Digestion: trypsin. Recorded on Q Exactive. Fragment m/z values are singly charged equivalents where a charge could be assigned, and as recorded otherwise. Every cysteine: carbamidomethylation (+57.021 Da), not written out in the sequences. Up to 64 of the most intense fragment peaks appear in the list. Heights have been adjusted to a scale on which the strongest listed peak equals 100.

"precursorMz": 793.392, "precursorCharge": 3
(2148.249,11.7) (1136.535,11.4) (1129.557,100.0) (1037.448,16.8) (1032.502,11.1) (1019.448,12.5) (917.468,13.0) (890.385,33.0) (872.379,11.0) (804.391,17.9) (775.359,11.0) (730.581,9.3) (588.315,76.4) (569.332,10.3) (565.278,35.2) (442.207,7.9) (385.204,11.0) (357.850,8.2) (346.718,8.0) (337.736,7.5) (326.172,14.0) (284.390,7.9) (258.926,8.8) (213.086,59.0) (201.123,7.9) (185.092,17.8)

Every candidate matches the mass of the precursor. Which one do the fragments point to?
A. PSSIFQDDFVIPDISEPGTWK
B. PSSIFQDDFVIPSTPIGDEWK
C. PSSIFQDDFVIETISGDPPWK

Candidate A: PSSIFQDDFVIPDISEPGTWK. Compare the matched b and y ions: 12 for A, 9 for B and 8 for C.

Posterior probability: 0.99
Matched peaks: 185.092 b2, 201.123 SI internal, 213.086 PD internal, 326.172 IPD internal, 385.204 b4, 442.207 PGTW internal, 565.278 y10++, 588.315 y5, 775.359 b7, 804.391 y7, 872.379 b8-H2O, 890.385 b8, 917.468 y8, 1019.448 b9-H2O, 1032.502 y9, 1037.448 b9, 1129.557 y10, 1136.535 b10